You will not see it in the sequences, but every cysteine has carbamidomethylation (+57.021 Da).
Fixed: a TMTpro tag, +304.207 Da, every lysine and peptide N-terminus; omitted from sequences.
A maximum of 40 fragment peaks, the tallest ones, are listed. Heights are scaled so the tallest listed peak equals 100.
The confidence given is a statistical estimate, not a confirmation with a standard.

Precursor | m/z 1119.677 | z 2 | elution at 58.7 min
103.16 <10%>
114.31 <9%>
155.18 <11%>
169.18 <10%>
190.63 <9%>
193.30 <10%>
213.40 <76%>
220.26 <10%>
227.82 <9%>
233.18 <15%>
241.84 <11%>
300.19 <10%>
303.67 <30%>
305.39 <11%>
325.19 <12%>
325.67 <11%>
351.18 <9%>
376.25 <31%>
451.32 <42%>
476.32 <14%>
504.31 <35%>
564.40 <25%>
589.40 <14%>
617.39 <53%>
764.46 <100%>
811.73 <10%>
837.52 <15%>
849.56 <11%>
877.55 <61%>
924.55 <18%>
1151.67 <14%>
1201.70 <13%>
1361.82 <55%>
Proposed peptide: AQLFIPLNISCLLK 99%
PTMs: only the fixed ones
Explained intensity: 65%
Cleavages seen: 10 of 13
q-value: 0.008
Protein's organism: Homo sapiens
Measured neutral mass: 2237.339 Da
Order not shown by the fragments: P6-L7, N8-I9, C11-L12
Fragment ions: {"325.19": "int. PLN", "376.25": "b(1)", "451.32": "y(1)", "476.32": "a(2)", "504.31": "b(2)", "564.40": "y(2)", "589.40": "a(3)", "617.39": "b(3)", "764.46": "b(4)", "837.52": "y(4)", "849.56": "a(5)", "877.55": "b(5)", "924.55": "y(5)", "1151.67": "y(7)", "1361.82": "y(9)"}

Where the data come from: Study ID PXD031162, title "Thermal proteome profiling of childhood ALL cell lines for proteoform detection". Sample source (organism): Homo sapiens. Thermal proteome profiling of 20 childhood B cell precursor acute lymphoblastic leukemia cell lines was used to detect functional proteoform groups from peptide melting curves and to link proteoform thermal stability to drug sensitivity. Each TMTpro 16-plex set combines eight heating temperatures (41–63 °C) of two cell lines and was deeply fractionated by HiRIEF before LC-MS/MS. Experimental condition: material: cells; health: childhood B cell precursor acute lymphoblastic leukemia; extract: soluble protein after heat treatment; fraction: 56. Proteins were subjected to digestion with trypsin. These are HCD spectra acquired on Q Exactive HF.